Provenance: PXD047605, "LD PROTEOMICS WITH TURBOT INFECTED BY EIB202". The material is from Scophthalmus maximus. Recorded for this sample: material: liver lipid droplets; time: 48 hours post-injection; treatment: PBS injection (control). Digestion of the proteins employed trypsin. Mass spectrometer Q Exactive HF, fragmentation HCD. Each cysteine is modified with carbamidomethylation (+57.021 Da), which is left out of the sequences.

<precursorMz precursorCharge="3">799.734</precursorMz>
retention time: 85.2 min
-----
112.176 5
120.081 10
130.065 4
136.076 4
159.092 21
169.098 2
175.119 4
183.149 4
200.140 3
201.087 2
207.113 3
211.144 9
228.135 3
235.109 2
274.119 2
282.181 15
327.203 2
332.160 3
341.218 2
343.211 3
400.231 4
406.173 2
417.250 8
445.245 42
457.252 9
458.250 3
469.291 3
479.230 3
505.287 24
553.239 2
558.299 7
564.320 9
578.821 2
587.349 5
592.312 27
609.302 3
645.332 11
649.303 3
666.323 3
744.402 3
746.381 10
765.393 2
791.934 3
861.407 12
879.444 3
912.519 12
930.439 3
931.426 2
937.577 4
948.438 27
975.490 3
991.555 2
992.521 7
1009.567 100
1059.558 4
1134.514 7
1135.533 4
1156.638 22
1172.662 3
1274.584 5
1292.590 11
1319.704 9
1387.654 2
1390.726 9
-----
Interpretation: FSGNFLVNLLGTWSDTSTGGPAR
Probability correct: 99%
Molecular formula: C107H161N29O34
Calculated mass: 2396.1761 Da
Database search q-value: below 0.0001
Order not fixed by the main ion series: F1-S2, G3-N4, G11-T12, P21-A22
Assignments:
m/z 948.438: y10
m/z 159.092: imm W
m/z 861.407: y9
m/z 645.332: y7
m/z 1292.590: y13
m/z 746.381: y8
m/z 120.081: imm F
m/z 457.252: y5
m/z 558.299: y6
m/z 1134.514: y11
m/z 992.521: b9
m/z 1274.584: y13-H2O
m/z 400.231: y4
m/z 175.119: y1
m/z 649.303: b6-NH3
m/z 207.113: a2
m/z 879.444: b8
m/z 975.490: b9-NH3
m/z 666.323: b6
m/z 343.211: y3
m/z 765.393: b7
m/z 406.173: b4
m/z 327.203: int. LVN
m/z 553.239: b5
m/z 235.109: b2
m/z 274.119: b3-H2O
m/z 1387.654: y14-H2O
m/z 341.218: int. NLL